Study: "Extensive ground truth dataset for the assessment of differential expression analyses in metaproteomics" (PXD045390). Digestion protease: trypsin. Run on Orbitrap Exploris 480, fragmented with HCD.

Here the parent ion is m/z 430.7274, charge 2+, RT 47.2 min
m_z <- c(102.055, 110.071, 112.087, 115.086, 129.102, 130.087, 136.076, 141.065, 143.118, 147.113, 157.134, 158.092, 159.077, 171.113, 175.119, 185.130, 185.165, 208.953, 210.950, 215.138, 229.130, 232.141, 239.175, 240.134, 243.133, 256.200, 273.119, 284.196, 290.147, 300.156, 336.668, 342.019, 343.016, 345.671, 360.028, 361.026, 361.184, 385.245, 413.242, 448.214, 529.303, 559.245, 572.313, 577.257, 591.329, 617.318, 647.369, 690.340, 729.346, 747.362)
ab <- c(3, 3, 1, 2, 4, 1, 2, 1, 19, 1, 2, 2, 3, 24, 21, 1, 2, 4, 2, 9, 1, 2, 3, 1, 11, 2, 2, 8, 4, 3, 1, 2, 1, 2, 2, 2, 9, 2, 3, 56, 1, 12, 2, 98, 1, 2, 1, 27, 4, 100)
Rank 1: LGIESADR (0.99)
Theoretical neutral mass: 859.4399 Da; Error: +0.3 ppm; Explained intensity: 90%; Bond coverage: 7 of 7; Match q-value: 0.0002; Observed mass: 859.440 Da; Residues whose order the peaks leave open: none
Fragment matches:
102.055  imm(E)
112.087  imm(R-NH3)
141.065  internal SA-H2O
143.118  a2
158.092  y1-NH3
159.077  internal SA
171.113  b2
175.119  y1
215.138  internal IE-CO
243.133  internal IE
256.200  a3
273.119  y2-NH3
284.196  b3
290.147  y2
300.156  internal GIE
336.668  y6-H2O++
345.671  y6++
361.184  y3
385.245  a4
413.242  b4
448.214  y4
559.245  y5-H2O
577.257  y5
690.340  y6
729.346  y7-H2O
747.362  y7